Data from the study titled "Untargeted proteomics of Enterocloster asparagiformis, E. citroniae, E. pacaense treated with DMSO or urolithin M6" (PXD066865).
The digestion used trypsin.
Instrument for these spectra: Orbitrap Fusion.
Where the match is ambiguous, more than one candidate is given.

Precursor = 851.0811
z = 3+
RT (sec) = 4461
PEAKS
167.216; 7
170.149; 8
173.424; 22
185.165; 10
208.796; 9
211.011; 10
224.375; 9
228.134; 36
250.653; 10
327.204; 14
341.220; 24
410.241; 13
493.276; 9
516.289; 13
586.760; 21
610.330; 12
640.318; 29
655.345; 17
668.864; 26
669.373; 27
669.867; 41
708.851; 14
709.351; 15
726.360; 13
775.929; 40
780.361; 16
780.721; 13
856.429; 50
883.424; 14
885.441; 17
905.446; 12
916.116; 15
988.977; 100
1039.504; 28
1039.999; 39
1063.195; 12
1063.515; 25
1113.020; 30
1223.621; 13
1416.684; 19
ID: AGVVM(ox)TPAGATYPYGKDPQDNNIR [90%]
Modified residues: oxidation on M5
Elemental formula: C110H171N31O37S
Calculated mass: 2550.2173 Da
Bond coverage: 7 of 23
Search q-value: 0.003
Residues the ladder does not order: A1-V3, P7-Y12, P13-D17, P18-D20, N21-R24
Assignments:
b3 228.13
b4 327.20
b5-CH4SO 410.24
y4 516.29
y12++ 708.85
y12++ M+1 709.35
y7 856.43
y18++ 988.98
y19++ 1039.50
y19++ M+1 1040.00
y20++ 1113.02
y12 1416.68